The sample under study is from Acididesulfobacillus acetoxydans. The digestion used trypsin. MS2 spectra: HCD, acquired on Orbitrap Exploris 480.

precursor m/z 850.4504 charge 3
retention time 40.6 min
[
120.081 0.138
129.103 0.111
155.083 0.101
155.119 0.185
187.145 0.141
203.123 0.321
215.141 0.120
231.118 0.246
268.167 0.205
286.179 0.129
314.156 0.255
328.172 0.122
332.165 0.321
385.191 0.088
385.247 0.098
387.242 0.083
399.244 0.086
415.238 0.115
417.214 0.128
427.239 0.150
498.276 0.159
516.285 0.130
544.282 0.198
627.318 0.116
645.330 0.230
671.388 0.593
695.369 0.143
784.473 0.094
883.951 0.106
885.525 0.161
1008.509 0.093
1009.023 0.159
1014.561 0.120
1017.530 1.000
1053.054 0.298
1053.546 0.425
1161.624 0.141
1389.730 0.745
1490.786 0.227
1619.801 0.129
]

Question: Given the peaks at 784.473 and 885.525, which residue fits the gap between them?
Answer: The gap comes to 101.052. The residue that fits is threonine (T), residue mass 101.048.

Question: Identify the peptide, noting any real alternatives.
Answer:
1. VMTIAPGLFETPMFETLPEAARK | very high, 99%

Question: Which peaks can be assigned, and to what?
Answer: y6 (671.388), y7 (784.473), y8 (885.525), y9 (1014.561), y10 (1161.624), y12 (1389.730), y12^2 (695.369), y13 (1490.786), y14 (1619.801), y15^2 (883.951), y18^2 (1017.530), y19^2 (1053.054), b2 (231.118), b3 (332.165), b5 (516.285), y1-H2O (129.103), y18-H2O^2 (1008.509), y18-NH3^2 (1009.023), b3-H2O (314.156), b4-H2O (427.239), b5-H2O (498.276), a2 (203.123), internal PG (155.083), internal TI-CO (187.145), internal TI (215.141), internal PGL (268.167), internal TIA (286.179), internal PGLF (415.238), internal PGLFE (544.282), internal PGLFET (645.330), Imm-F (120.081)